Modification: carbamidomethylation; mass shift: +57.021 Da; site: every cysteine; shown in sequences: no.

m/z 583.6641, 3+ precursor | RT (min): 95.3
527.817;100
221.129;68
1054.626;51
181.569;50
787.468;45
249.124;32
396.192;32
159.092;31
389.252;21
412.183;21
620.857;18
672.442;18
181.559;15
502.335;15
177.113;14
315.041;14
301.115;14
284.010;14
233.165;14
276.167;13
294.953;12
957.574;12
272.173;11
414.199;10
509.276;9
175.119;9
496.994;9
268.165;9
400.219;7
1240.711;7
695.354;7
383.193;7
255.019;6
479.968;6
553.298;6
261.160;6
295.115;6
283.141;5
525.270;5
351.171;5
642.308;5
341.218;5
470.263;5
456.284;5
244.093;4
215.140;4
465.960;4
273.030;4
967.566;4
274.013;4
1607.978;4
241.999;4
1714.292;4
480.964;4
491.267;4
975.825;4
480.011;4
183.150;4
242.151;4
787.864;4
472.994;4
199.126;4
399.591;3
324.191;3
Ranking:
* TFFLWPK[Acetyl]DK[Acetyl]LLTR - good, 90%
Error: +2.5 ppm | Cleavages seen: 11 of 12 | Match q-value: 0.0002 | Protein match: Nucleolar pre-ribosomal-associated protein 2 (URB2, P47108) | Organism: Saccharomyces cerevisiae | Order not fixed by the main ion series: T1-F2
Peak assignments: y8^2 527.817, a2 221.129, y8 1054.626, y6 787.468, b2 249.124, b3 396.192, immonium W 159.092, y3 389.252, y9^2 620.857, y5 672.442, y4 502.335, int FL-CO 233.165, y2 276.167, y7 957.574, b4 509.276, y1 175.119, int PK[Acetyl] 268.165, y9 1240.711, b5 695.354, int PK[Acetyl]D 383.193, int PK[Acetyl]DK[Acetyl] 553.298, int FL 261.160, int LT 215.140, b4-H2O 491.267

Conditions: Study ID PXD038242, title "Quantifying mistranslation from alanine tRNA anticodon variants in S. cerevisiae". In terms of species, the sample is from Saccharomyces cerevisiae. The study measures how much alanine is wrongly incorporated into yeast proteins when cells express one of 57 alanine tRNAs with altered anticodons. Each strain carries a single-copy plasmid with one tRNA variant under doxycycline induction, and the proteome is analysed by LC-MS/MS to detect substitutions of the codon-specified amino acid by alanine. Recorded for this sample: material: cells; medium: medium lacking leucine and uracil. Digestion protease: trypsin. Spectra were acquired by HCD fragmentation; the instrument was Orbitrap Eclipse.